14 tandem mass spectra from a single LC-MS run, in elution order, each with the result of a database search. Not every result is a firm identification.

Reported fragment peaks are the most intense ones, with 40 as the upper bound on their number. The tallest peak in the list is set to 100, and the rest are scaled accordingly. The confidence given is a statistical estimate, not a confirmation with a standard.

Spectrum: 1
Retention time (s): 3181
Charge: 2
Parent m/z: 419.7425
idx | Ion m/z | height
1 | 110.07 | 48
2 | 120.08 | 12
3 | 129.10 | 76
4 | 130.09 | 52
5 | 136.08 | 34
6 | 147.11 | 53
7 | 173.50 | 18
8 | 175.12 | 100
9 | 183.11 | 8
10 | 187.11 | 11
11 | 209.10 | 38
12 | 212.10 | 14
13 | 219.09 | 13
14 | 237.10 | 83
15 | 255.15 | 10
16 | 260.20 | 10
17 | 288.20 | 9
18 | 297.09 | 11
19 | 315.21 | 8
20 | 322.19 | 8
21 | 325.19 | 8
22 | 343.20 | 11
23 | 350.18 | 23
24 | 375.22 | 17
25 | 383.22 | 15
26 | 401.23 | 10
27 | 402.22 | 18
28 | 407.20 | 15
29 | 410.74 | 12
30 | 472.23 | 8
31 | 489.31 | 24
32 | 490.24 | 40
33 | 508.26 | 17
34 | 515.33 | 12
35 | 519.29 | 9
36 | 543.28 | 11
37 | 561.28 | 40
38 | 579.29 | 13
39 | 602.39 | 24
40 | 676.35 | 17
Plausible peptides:
1) (+27.99)-AHLGTALK, 90%
Mods: formylation on the N-terminus; Chemical formula: C37H63N11O11; Calculated monoisotopic mass: 837.4709 Da; Source protein: Small ribosomal subunit protein uS12 (RPS23, P62266); Order taken from the database: A1-H2
Identified fragments: 237.10 b2 | 129.10 y1-H2O | 147.11 y1 | 130.09 y1-NH3 | 110.07 immonium H | 490.24 b5-H2O | 561.28 b6-H2O | 209.10 a2 | 602.39 y6 | 489.31 y5 | 350.18 b3 | 508.26 b5 | 407.20 b4 | 579.29 b6 | 219.09 b2-H2O | 410.74 precursor-H2O++ | 343.20 internal LGTA | 260.20 y2 | 322.19 a3

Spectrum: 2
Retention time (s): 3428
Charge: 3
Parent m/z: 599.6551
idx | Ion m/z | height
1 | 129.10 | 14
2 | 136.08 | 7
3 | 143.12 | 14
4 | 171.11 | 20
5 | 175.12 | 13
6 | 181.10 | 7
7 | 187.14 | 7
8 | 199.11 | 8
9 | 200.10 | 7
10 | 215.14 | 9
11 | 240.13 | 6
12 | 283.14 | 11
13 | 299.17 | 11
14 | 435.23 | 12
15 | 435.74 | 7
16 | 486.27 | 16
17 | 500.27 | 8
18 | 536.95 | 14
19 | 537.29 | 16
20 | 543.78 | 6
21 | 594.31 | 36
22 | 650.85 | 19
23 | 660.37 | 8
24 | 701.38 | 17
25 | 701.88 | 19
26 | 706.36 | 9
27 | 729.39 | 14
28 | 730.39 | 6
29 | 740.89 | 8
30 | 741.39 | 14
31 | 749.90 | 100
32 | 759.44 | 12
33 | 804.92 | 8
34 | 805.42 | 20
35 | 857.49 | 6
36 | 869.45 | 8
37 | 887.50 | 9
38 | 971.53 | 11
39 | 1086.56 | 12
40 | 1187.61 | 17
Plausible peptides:
1) VAQPTITDNKD(-18.01)GTVTVR, 40%
2) VAQPTITDNKDGTVT(-18.01)VR, 25%
3) VAQPTITDNKDGT(-18.01)VTVR, 25%
Source protein: Filamin-A (FLNA, P21333)
Identified fragments, assuming the first: 749.90 y14++ | 594.31 y11++ | 171.11 b2 | 805.42 y15-NH3++ | 701.88 y13++ isotope | 650.85 y12++ | 701.38 y13++ | 1187.61 y11 | 486.27 y9++ | 143.12 a2 | 729.39 y7 | 741.39 y14-NH3++ | 175.12 y1 | 1086.56 y10 | 299.17 b3 | 971.53 y9 | 215.14 internal TI | 804.92 y15-H2O++ | 199.11 internal PT | 740.89 y14-H2O++ | 500.27 y14+++ | 181.10 internal PT-H2O | 187.14 internal TI-CO | 200.10 internal AQ | 857.49 y8 | 543.78 y10++

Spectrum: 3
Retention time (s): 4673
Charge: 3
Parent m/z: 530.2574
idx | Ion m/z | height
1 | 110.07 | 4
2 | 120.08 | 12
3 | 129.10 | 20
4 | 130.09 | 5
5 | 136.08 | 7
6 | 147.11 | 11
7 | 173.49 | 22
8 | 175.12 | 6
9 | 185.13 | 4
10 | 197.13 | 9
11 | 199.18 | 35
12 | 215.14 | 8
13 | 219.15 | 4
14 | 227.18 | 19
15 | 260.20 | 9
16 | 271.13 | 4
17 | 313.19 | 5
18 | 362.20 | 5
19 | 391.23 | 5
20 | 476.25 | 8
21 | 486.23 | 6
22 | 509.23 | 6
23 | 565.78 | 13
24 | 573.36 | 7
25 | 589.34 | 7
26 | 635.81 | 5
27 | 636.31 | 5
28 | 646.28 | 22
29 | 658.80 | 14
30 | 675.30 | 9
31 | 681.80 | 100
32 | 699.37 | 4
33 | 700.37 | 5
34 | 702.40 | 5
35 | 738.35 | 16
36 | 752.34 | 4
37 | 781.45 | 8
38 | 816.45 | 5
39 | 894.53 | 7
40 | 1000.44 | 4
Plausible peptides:
1) LLAC(+58.01)IAS(+27.99)RPGQC(+58.01)GR, 85%
Mods: carboxymethylation on C4, formylation on S7 and carboxymethylation on C12; Chemical formula: C64H109N21O22S2; Calculated monoisotopic mass: 1587.7497 Da; Source protein: Small ribosomal subunit protein eS8 (RPS8, P62241); Order taken from the database: A6-R8, P9-G13
Identified fragments: 681.80 y12++ | 199.18 a2 | 646.28 y11++ | 227.18 b2 | 738.35 y13++ | 565.78 y10++ | 675.30 y6 | 175.12 y1 | 509.23 y9++ | 185.13 internal LA | 1000.44 y9-NH3

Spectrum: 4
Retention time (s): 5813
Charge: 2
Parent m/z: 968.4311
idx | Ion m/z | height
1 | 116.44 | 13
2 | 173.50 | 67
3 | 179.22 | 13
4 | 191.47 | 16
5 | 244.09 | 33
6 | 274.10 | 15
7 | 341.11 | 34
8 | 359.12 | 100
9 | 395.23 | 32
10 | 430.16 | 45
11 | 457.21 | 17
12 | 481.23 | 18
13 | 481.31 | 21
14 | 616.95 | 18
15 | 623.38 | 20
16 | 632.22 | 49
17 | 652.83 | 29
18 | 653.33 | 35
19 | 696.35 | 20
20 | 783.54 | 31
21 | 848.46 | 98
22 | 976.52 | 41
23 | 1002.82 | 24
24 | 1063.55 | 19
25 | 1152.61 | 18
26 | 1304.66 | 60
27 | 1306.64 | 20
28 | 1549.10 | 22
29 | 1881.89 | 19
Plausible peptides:
1) (+27.99)-SQDADSPGSSGAPENLTFK, 85%
Mods: formylation on the N-terminus; Chemical formula: C80H122N22O34; Calculated monoisotopic mass: 1934.8494 Da; Source protein: Afadin (AFDN, P55196); Order taken from the database: S1-Q2, P7-S9, G11-A12, P13-L16, T17-K19
Identified fragments: 359.12 b3 | 848.46 y7 | 1304.66 y13 | 632.22 b6 | 430.16 b4 | 976.52 y9 | 653.33 y13++ isotope | 341.11 b3-H2O | 244.09 b2 | 395.23 y3 | 652.83 y13++ | 696.35 y14++ | 1063.55 y10 | 457.21 internal PGSSGA | 274.10 internal ADS

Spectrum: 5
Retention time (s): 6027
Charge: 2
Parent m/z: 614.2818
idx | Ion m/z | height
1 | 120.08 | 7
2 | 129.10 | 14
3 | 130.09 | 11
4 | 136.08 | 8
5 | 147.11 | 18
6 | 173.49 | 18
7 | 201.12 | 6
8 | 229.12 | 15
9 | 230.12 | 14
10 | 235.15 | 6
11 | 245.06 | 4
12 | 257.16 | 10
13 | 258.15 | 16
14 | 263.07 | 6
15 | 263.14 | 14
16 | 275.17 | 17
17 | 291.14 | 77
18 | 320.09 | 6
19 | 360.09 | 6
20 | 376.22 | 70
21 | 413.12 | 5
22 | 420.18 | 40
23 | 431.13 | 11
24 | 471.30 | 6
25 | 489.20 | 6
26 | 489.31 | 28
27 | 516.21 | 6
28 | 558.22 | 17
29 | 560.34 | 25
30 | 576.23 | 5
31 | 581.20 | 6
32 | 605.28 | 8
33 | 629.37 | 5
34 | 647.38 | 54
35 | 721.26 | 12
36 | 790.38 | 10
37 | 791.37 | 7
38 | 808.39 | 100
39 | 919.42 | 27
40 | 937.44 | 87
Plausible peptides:
1) (+27.99)-YVEC(+58.01)SALTQK, 90%
Mods: formylation on the N-terminus and carboxymethylation on C4; Chemical formula: C52H82N12O20S; Calculated monoisotopic mass: 1226.5489 Da; Order taken from the database: Y1-V2
Identified fragments: 808.39 y7 | 937.44 y8 | 291.14 b2 | 376.22 y3 | 647.38 y6 | 420.18 b3 | 489.31 y4 | 919.42 y8-H2O | 560.34 y5 | 147.11 y1 | 275.17 y2 | 258.15 y2-NH3 | 229.12 internal VE | 230.12 internal TQ | 263.14 a2 | 129.10 y1-H2O | 721.26 b6-H2O | 130.09 y1-NH3 | 790.38 y7-H2O | 257.16 y2-H2O | 605.28 precursor-H2O++ | 136.08 immonium Y | 791.37 y7-NH3 | 471.30 y4-H2O | 320.09 internal C(+58.01)SA | 201.12 internal VE-CO | 581.20 b4 | 629.37 y6-H2O

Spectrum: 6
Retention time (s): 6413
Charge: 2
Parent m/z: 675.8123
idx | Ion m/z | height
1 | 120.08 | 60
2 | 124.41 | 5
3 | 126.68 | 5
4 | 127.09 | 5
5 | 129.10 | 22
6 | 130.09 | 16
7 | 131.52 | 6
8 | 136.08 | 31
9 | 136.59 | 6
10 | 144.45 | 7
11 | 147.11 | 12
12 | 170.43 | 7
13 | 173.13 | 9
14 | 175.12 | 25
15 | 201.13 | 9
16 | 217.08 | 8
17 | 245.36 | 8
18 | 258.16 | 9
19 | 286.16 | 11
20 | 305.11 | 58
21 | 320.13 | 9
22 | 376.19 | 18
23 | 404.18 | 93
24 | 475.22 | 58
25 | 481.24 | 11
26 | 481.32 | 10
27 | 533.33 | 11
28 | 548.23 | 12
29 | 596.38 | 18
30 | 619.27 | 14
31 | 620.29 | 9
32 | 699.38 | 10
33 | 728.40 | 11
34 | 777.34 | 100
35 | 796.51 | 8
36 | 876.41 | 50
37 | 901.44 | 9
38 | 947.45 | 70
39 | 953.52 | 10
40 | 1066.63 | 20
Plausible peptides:
1) (+27.99)-EFVAVTGAEEDR, 90%
Mods: formylation on the N-terminus; Chemical formula: C57H87N15O23; Calculated monoisotopic mass: 1349.6099 Da; Source protein: NSFL1 cofactor p47 (NSFL1C, Q9UNZ2); Order taken from the database: E1-F2, T6-G7, E9-D11
Identified fragments: 777.34 y7 | 404.18 b3 | 947.45 y9 | 120.08 immonium F | 475.22 b4 | 305.11 b2 | 876.41 y8 | 175.12 y1 | 376.19 a3 | 619.27 y5 | 548.23 y4 | 201.13 internal VT | 173.13 internal VT-CO

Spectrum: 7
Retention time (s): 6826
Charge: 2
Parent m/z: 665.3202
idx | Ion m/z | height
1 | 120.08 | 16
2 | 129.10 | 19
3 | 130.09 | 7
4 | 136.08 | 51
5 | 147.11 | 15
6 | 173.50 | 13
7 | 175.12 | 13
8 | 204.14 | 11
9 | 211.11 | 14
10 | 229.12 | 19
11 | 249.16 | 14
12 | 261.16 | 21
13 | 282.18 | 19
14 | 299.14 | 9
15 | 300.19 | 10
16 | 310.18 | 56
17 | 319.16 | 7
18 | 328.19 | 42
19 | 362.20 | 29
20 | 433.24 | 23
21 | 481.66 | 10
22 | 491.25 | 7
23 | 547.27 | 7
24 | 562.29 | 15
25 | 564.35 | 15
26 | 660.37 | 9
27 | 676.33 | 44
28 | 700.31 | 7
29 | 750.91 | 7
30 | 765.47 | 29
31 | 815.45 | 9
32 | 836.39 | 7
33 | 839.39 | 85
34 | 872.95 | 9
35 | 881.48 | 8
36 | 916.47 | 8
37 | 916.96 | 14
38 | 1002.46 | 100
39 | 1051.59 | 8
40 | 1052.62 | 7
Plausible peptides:
1) (+27.99)-ISVYYNEATGGK, 85%
Mods: formylation on the N-terminus; Chemical formula: C59H88N14O21; Calculated monoisotopic mass: 1328.6248 Da; Source protein: Tubulin beta chain (TUBB, P07437); Order taken from the database: I1-S2
Identified fragments: 1002.46 y9 | 839.39 y8 | 310.18 b3-H2O | 136.08 immonium Y | 676.33 y7 | 328.19 b3 | 362.20 y4 | 433.24 y5 | 261.16 y3 | 129.10 y1-H2O | 229.12 b2 | 147.11 y1 | 562.29 y6 | 211.11 b2-H2O | 204.14 y2 | 300.19 a3 | 130.09 y1-NH3 | 491.25 b4

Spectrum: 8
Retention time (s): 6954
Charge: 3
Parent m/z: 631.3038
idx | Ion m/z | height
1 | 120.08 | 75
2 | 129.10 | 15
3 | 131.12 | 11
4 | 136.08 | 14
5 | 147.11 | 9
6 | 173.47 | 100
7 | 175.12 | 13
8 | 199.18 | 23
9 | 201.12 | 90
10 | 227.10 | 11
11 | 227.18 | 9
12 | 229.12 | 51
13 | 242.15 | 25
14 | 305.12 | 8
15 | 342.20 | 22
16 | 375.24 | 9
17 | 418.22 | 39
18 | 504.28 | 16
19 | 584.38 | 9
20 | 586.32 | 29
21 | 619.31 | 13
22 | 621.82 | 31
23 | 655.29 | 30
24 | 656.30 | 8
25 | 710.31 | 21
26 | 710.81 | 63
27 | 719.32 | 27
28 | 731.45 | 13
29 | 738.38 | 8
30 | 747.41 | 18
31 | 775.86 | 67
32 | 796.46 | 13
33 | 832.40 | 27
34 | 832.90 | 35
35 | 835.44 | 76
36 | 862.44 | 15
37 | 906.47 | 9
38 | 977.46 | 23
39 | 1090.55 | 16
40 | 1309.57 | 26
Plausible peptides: unknown

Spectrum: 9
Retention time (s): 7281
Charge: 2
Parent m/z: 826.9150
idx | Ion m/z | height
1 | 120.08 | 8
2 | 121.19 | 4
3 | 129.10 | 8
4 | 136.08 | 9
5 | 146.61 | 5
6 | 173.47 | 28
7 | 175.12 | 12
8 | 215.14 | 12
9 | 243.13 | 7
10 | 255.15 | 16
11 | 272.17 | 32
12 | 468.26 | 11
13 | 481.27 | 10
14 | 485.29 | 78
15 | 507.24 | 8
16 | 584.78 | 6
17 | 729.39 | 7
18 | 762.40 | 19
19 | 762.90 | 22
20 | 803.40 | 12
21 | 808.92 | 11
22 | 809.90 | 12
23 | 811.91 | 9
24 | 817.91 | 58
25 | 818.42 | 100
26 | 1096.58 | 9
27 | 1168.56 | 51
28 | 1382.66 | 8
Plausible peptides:
1) ELLEQISAFDNVPR + a sodium ion in place of a proton (+21.982 Da) (site open), 90%
Source protein: Cell growth-regulating nucleolar protein (LYAR, Q9NX58)
Identified fragments: 818.42 y7 | 485.29 y4 | 817.91 precursor-H2O++ | 1168.56 b10 | 272.17 y2 | 762.90 y13++ isotope | 762.40 y13++ | 255.15 y2-NH3 | 215.14 a2 | 175.12 y1 | 468.26 y4-NH3 | 120.08 immonium F | 507.24 b4 | 243.13 b2

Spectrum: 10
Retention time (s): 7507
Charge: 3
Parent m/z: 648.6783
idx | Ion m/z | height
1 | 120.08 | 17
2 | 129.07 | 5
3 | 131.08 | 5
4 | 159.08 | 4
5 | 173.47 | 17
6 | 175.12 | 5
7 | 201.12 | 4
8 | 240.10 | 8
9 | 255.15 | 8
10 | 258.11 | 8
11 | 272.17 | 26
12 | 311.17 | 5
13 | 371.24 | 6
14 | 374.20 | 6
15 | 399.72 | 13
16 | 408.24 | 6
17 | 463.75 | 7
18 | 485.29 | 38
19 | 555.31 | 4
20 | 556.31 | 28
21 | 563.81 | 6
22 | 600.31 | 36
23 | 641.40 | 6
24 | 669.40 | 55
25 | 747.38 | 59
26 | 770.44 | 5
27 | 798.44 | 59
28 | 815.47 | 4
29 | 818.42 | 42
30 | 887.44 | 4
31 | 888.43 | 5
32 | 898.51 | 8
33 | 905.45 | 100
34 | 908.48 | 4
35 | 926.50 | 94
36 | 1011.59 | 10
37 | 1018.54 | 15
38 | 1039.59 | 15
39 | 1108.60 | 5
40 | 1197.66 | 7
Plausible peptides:
1) VVLNK(+58.01)ADQIETQQLMR, 35%
Identified fragments: 905.45 y7 | 926.50 b8 | 798.44 b7 | 1018.54 y8 | 1039.59 b9 | 399.72 b7++ | 1011.59 a9 | 898.51 a8 | 463.75 b8++ | 888.43 y7-NH3 | 770.44 a7 | 175.12 y1 | 887.44 y7-H2O | 908.48 b8-H2O

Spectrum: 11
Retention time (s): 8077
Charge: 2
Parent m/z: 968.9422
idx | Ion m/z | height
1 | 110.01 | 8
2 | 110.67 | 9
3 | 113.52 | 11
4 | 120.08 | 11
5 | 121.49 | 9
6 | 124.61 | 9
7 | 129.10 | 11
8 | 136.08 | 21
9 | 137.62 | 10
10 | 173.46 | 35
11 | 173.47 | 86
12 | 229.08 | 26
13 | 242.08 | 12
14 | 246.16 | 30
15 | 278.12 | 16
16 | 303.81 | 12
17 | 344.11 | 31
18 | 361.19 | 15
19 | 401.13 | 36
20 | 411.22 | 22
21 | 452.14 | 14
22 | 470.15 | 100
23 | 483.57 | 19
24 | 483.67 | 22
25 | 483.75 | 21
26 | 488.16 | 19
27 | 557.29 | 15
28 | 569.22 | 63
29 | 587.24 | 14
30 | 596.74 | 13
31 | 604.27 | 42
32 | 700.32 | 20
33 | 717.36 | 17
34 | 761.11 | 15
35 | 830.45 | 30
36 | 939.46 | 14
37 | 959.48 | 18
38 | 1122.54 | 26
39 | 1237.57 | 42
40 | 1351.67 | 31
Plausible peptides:
1) (+27.99)-AEDGSVIDYELIDQDAR, 90%
Mods: formylation on the N-terminus; Chemical formula: C81H125N21O34; Calculated monoisotopic mass: 1935.8698 Da; Source protein: Annexin A2 (ANXA2, P07355); Order taken from the database: A1-E2, D13-Q14, A16-R17
Identified fragments: 470.15 b5-H2O | 569.22 b6-H2O | 1237.57 y10 | 604.27 y5 | 401.13 b4 | 344.11 b3 | 246.16 y2 | 830.45 y7 | 1122.54 y9 | 229.08 b2 | 136.08 immonium Y | 700.32 b7 | 488.16 b5 | 959.48 y8 | 717.36 y6 | 361.19 y3 | 587.24 b6

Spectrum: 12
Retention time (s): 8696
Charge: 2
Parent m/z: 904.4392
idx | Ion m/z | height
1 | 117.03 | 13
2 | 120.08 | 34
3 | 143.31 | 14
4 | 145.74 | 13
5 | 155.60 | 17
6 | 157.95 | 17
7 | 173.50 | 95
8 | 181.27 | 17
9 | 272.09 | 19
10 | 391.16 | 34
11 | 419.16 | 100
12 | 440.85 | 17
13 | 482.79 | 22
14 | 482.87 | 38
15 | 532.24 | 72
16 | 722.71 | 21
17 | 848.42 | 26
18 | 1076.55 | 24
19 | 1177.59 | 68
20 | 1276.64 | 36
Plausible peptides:
1) (+27.99)-GADFLVTEVENGGSLGSK, 40%
Identified fragments: 419.16 b4 | 532.24 b5 | 1276.64 y13 | 120.08 immonium F | 391.16 a4 | 848.42 y9 | 272.09 b3

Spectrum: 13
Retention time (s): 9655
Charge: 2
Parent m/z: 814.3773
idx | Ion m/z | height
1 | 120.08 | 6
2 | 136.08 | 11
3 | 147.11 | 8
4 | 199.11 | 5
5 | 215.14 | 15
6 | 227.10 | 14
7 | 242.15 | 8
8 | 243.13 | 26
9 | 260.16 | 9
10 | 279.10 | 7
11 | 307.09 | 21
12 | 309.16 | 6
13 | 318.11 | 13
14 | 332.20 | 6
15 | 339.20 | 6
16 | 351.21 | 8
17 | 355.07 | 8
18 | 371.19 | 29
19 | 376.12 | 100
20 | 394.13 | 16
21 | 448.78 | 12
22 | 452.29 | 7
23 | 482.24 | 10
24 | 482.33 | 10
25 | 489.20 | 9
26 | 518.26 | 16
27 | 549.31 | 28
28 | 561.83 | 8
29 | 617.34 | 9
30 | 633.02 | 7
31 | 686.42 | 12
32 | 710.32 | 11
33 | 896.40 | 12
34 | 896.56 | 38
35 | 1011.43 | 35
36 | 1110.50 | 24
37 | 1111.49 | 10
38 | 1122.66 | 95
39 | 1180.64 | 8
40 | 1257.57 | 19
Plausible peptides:
1) (+27.99)-TIQFVDWC(+58.01)PTGFK, 85%
Mods: formylation on the N-terminus and carboxymethylation on C8; Chemical formula: C76H106N16O22S; Calculated monoisotopic mass: 1626.7388 Da; Order taken from the database: T1-I2, P9-T10, G11-F12
Identified fragments: 1011.43 y8 | 371.19 b3 | 549.31 y5 | 243.13 b2 | 1110.50 y9 | 1257.57 y10 | 518.26 b4 | 215.14 a2 | 896.40 y7 | 710.32 y6 | 351.21 y3 | 147.11 y1 | 120.08 immonium F

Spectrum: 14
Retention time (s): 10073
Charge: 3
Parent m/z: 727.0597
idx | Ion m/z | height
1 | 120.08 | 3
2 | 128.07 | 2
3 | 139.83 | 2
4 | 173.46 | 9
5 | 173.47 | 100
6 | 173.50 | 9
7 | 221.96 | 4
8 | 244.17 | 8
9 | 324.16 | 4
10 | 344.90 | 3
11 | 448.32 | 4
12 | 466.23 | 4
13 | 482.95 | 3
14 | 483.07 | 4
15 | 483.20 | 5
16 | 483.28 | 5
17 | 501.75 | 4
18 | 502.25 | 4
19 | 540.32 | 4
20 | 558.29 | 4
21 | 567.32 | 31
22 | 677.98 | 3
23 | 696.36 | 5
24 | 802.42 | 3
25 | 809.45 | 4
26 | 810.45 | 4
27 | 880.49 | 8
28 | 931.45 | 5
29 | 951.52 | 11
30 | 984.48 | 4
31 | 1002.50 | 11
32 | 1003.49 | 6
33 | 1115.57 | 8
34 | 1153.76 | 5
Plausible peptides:
1) (+27.99)-GLKNVFDEAILAALEPPEPK, 80%
Identified fragments: 567.32 y5 | 1002.50 b9 | 951.52 y9 | 880.49 y8 | 1115.57 b10 | 244.17 y2 | 696.36 y6 | 931.45 b8 | 809.45 y7 | 810.45 y7 isotope | 502.25 b9++ isotope | 558.29 b10++ | 324.16 internal EPP | 466.23 b8++ | 540.32 b5 | 984.48 b9-H2O | 501.75 b9++ | 802.42 b7 | 120.08 immonium F

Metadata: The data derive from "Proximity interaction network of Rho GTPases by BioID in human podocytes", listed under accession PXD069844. The sample material stems from Homo sapiens. Experimental condition: material: immortalized podocytes, streptavidin pulldown; treatment: BioID bait Cdc42; genotype: wild type. The peptides come from proteins digested with trypsin. Instrument of acquisition: Orbitrap Fusion.